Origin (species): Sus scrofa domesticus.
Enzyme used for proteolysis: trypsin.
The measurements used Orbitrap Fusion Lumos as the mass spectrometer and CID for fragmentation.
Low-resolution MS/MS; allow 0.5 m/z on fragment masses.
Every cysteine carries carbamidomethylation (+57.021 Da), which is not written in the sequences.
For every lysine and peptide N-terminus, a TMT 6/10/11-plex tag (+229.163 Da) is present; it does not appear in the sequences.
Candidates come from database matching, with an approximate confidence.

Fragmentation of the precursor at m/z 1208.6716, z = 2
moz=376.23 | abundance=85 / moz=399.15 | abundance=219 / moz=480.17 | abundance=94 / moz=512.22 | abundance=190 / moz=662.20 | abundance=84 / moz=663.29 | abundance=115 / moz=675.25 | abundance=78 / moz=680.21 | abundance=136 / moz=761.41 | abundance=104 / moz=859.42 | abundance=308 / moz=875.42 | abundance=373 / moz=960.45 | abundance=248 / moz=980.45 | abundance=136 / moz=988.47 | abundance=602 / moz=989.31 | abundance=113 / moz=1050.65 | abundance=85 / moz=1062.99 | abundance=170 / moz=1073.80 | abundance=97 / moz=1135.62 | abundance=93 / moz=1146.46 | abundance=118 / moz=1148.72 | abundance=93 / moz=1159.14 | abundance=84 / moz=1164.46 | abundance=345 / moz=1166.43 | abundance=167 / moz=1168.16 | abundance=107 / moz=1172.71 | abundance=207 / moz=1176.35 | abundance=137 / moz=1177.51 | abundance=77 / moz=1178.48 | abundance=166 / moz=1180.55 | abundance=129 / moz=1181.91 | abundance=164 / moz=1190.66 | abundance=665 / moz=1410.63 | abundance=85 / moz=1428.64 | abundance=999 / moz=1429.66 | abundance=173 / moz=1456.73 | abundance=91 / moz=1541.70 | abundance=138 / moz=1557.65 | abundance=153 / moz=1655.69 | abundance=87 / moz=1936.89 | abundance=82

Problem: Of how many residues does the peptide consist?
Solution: Residue count: 18.

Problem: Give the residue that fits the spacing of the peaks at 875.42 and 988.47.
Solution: Gap of 113.05 observed, consistent with residue mass 113.08 for leucine or isoleucine (L/I).

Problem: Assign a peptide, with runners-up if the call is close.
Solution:
1. SYPIANIPEELTPVATDK | secure, 99%

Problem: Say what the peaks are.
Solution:
376.23	y1
663.29	y4
859.42	y6
960.45	y7
1428.64	y11
1541.70	y12
1655.69	y13
1936.89	y16
1050.65	y17(2+)
480.17	b2
761.41	b5
875.42	b6
988.47	b7
1456.73	b11
1557.65	b12
1410.63	y11-H2O
989.31	b7+i
1429.66	y11+i